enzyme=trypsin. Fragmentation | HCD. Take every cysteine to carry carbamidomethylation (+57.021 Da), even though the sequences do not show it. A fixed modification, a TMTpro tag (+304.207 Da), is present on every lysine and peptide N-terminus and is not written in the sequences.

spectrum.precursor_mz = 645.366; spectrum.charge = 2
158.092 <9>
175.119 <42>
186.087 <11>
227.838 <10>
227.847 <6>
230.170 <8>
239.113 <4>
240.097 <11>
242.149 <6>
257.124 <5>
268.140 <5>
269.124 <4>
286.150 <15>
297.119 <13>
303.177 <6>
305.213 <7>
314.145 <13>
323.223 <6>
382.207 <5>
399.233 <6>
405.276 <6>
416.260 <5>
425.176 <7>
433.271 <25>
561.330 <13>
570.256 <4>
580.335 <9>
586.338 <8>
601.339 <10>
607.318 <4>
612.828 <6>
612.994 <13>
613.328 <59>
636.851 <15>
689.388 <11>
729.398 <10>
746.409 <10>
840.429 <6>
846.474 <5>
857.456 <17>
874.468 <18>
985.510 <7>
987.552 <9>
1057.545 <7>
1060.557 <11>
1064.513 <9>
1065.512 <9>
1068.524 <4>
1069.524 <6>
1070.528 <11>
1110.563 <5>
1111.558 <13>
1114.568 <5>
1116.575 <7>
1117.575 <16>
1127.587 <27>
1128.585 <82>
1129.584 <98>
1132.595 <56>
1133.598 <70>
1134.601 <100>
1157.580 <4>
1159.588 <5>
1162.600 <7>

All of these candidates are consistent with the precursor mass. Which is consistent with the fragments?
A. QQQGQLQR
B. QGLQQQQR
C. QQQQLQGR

Candidate A. The number of matched b and y ions is 12 for A, 5 for B and 7 for C.

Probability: 99%
Peak identities:
  175.119 y1
  433.271 b1
  874.468 b5
  857.456 y7
  286.150 y2-NH3
  636.851 precursor-NH3(2+)
  314.145 int. QQG
  561.330 b2
  689.388 b3
  729.398 y6
  601.339 y5
  746.409 b4
  987.552 b6
  158.092 y1-NH3
  305.213 cleaved tag
  840.429 y7-NH3
  303.177 y2
  399.233 y3-NH3
  405.276 a1
  846.474 a5
  416.260 y3